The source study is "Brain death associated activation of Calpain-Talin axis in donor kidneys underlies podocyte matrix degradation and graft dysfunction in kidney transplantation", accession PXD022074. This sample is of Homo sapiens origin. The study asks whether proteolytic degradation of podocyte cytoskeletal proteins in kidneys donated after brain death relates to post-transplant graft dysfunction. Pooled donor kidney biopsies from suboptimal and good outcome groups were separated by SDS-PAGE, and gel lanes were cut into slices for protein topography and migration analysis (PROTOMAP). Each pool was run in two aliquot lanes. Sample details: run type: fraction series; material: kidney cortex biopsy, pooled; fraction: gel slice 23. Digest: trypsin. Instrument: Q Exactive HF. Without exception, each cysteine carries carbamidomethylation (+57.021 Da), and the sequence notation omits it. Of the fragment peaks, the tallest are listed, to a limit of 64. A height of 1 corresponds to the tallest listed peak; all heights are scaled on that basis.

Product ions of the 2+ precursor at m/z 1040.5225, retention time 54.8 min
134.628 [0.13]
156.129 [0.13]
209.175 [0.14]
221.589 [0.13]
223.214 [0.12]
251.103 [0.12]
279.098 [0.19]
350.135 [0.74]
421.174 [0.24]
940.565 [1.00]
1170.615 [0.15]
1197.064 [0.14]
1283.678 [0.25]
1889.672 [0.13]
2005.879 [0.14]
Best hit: DYAAYNVLDDPELRQGIK, 90%
PTMs: none; Chemical formula: C92H142N24O31; Theoretical neutral mass: 2079.0273 Da; Mass error: +1.5 ppm; Bond coverage: 5 of 17; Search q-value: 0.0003; Source protein: Glutaredoxin-related protein 5, mitochondrial (GLRX5, Q86SX6); Taxon: Homo sapiens; Observed mass: 2079.030 Da; Order not fixed by the main ion series: D1-Y2, Y5-L8, P11-K18
Annotation:
* 940.565 = y8
* 1170.615 = y10
* 279.098 = b2
* 350.135 = b3
* 421.174 = b4
* 251.103 = a2